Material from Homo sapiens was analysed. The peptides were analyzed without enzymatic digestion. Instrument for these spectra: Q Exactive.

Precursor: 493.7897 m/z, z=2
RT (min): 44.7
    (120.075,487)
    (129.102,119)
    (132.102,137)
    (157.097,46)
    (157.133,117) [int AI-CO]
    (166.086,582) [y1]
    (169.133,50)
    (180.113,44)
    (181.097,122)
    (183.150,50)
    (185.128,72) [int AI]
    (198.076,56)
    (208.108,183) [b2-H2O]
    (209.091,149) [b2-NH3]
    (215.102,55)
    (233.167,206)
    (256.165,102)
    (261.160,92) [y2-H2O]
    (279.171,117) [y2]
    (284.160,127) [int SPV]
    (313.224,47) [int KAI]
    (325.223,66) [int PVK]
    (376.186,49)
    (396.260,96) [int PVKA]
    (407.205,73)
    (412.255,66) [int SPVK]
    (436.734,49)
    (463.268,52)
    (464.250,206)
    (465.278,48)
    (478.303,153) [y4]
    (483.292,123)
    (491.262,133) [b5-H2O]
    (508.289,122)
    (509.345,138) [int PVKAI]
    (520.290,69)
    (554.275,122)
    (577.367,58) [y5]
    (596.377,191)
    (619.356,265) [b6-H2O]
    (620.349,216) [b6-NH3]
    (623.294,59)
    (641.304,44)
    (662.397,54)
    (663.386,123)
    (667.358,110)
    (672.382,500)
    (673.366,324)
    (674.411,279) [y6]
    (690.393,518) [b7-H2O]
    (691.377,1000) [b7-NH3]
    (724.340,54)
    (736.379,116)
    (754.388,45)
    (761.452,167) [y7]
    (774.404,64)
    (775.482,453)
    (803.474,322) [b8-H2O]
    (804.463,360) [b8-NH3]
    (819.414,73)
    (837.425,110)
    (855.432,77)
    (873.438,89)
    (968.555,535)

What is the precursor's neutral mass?
A neutral mass of 985.565 Da follows from (m/z − 1.00728) × 2.

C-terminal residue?
Phenylalanine (F).

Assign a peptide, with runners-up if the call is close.
QPSPVKAIF - 0.99

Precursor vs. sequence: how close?
We calculate m/z 493.7871, so the error is +5.2 ppm.

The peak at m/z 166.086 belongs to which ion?
At m/z 166.086 the ion is y1, which denotes the last residue (F), charge 1+.

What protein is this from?
Putative HERC2-like protein 3 (HERC2P3, Q9BVR0), residues 1103 to 1111; number of other genes with the same peptide: 1.

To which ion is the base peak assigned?
What appears at m/z 691.377 is b7-NH3, namely the first 7 residues (QPSPVKA), charge 1+ after loss of ammonia.